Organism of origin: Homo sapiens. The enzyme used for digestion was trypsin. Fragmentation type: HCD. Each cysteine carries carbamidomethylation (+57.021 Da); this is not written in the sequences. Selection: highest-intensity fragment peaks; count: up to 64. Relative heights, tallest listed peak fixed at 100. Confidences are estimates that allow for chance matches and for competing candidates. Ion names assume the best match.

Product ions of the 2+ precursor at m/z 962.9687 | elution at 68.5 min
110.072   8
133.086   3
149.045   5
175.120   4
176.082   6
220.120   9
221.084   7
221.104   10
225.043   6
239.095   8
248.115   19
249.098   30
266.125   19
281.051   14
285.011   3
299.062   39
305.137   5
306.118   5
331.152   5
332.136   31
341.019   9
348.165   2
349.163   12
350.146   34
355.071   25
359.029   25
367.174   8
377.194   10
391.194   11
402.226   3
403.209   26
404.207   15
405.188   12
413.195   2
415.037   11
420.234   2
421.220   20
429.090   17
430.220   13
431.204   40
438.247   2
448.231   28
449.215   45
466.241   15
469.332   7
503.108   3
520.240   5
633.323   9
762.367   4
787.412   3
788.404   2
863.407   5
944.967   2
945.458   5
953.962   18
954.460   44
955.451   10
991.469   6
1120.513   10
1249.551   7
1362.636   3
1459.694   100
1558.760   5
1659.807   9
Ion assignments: immonium H at 110.072, y(1)+ at 175.120, b(2)-H2O+ at 248.115, b(2)-NH3+ at 249.098, b(2)+ at 266.125, b(3)-H2O+ at 349.163, b(3)-NH3+ at 350.146, b(3)+ at 367.174, y(3)+ at 391.194, a(4)+ at 438.247, b(4)-H2O+ at 448.231, b(4)-NH3+ at 449.215, b(4)+ at 466.241, y(4)+ at 520.240, y(5)+ at 633.323, y(6)+ at 762.367, b(7)-H2O+ at 787.412, b(7)-NH3+ at 788.404, y(7)+ at 863.407, precursor-H2O++ at 953.962, precursor-NH3++ at 954.460, y(8)+ at 991.469, y(9)+ at 1120.513, y(10)+ at 1249.551, y(11)+ at 1362.636, y(12)+ at 1459.694, y(13)+ at 1558.760, y(14)+ at 1659.807
Candidate: QHTVPLEEQTELESER
Match confidence: 99%
Alternatives: n/a
PTMs: none
Elemental formula: C80H129N23O32
Bond coverage: 13 of 15
Source protein: Oxysterol-binding protein-related protein 5 (OSBPL5, Q9H0X9)
Location: 634-649